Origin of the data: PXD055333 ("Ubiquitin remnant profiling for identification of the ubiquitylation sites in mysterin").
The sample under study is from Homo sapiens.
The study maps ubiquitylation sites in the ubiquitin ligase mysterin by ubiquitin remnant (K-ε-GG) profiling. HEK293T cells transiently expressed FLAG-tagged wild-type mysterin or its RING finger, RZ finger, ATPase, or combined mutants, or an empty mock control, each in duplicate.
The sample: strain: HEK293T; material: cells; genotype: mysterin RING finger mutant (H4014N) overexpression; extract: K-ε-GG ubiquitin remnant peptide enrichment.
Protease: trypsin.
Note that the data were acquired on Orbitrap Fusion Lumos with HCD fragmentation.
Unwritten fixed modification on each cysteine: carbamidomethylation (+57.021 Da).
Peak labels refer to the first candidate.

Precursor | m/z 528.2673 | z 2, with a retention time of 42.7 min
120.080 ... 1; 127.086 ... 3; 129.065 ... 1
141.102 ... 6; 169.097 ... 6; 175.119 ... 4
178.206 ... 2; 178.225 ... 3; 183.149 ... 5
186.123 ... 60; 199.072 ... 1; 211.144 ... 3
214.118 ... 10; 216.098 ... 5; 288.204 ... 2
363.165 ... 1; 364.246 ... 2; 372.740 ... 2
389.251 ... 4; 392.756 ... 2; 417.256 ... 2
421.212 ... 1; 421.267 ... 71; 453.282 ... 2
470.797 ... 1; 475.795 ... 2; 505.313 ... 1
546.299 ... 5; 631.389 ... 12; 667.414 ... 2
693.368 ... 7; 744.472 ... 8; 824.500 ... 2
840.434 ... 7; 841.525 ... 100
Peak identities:
- imm(F), 120.080
- y(1), 175.119
- b(2)-NH3, 199.072
- b(2), 216.098
- b(3), 363.165
- y(2), 417.256
- y(3), 546.299
- y(4), 693.368
- y(5), 840.434
Proposed peptide: TNFFEK[+114.0429]R
Assignment confidence: 90%
Not ruled out: none
Modified residues: a diglycine remnant of ubiquitin on K6
Monoisotopic mass: 1054.5196 Da
Precursor mass error: +0.4 ppm
Bond coverage: 5 of 6
Neutral mass: 1054.520 Da
Order taken from the database: T1-N2